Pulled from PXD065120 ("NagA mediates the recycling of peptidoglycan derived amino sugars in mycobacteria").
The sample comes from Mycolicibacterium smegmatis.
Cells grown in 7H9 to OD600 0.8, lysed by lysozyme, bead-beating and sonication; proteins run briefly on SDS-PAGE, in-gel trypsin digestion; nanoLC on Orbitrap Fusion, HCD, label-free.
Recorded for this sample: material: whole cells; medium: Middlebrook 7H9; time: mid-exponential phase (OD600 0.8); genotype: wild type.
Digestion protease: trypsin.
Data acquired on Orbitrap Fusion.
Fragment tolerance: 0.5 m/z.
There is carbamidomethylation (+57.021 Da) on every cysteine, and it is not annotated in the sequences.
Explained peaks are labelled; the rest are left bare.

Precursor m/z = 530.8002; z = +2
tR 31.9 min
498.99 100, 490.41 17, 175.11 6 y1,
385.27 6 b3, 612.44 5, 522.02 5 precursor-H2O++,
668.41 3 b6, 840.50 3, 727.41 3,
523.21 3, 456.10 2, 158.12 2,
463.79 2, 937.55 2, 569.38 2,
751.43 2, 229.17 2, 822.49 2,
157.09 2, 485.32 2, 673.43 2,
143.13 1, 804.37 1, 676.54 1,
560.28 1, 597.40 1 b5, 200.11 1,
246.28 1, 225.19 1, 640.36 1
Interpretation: RLDVLAM(+15.99)AR, probability 90%
Chemical formula: C44H81N15O13S
Mass error: -0.0 ppm
Share of listed intensity explained: 12%
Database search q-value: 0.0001
Protein match: Fumarate hydratase class II (fumC, A0R2U8)
Location: 455-463
Species: Mycolicibacterium smegmatis
Order taken from the database: R1-D3, V4-L5, M7-A8